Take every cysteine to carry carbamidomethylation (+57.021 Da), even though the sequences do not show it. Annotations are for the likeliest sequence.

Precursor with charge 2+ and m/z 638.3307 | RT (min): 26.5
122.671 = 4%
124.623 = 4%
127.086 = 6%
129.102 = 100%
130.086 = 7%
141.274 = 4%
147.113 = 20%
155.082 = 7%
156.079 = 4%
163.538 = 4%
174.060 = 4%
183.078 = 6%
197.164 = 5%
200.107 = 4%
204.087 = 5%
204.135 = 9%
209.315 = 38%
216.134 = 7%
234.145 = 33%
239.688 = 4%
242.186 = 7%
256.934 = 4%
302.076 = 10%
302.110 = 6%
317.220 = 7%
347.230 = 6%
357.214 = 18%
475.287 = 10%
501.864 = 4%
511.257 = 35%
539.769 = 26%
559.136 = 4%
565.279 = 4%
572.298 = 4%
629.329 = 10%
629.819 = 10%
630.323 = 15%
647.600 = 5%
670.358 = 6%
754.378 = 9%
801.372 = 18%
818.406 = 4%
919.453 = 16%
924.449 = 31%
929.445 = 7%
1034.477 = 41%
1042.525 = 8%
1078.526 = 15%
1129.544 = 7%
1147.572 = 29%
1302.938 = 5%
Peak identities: 147.113 [y1], 234.145 [y2], 347.230 [y3], 475.287 [y4], 818.406 [y7], 919.453 [y8], 1034.477 [y9], 1147.572 [y10], 242.186 [b2], 357.214 [b3], 572.298 [b5], 801.372 [b7], 929.445 [b8], 1042.525 [b9], 1129.544 [b10], 565.279 [b10++], 129.102 [y1-H2O], 130.086 [y1-NH3], 216.134 [y2-H2O], 629.329 [prec-H2O++], 629.819 [prec-NH3++]
Call: KLDTNNDQLSK
How sure: almost certain
Mods: none
Calculated mass: 1274.6466 Da
Error: +0.2 ppm
Matched intensity: 56%
Backbone bonds with an ion: 9 of 10
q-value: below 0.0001
Protein: 3D domain-containing protein (BSQ49_03195, A0A3S6QMV2)
Position in protein: 43-53
Species: Liquorilactobacillus hordei
Order taken from the database: N6-D7

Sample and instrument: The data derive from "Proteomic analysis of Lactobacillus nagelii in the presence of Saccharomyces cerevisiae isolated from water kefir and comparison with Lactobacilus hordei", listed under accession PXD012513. Sample details: organism: Liquorilactobacillus hordei; strain: TMW 1.1822; material: whole culture cells; treatment: none (single culture); time: 10 hour; medium: water kefir medium. Peptides were generated by digestion with trypsin. Instrument: Q Exactive HF; fragmentation: HCD.